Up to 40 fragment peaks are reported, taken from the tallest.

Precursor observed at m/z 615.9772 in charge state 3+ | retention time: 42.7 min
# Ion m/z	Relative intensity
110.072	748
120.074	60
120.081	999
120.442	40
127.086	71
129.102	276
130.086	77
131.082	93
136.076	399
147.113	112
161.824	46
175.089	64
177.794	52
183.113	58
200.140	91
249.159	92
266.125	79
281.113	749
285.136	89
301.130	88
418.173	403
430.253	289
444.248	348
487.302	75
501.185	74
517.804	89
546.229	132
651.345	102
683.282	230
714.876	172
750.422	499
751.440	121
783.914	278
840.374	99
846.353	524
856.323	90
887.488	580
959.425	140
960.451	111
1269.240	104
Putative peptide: LFRVYAHIYHQHFD
Confidence: very strong
Formula: C89H120N24O20; Precursor error: -0.7 ppm; Explained intensity: 71%; Cleavages seen: 7 of 13; Neutral mass: 1844.910 Da
Fragment matches:
281.113 y2
418.173 y3
546.229 y4
683.282 y5
846.353 y6
959.425 y7
750.422 b6
887.488 b7
444.248 b7^2+
714.876 b11^2+
266.125 int HQ
285.136 int HF
301.130 int YH
110.072 immonium H
120.081 immonium F
136.076 immonium Y

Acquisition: Sample origin: Homo sapiens. The peptide ions were fragmented by HCD.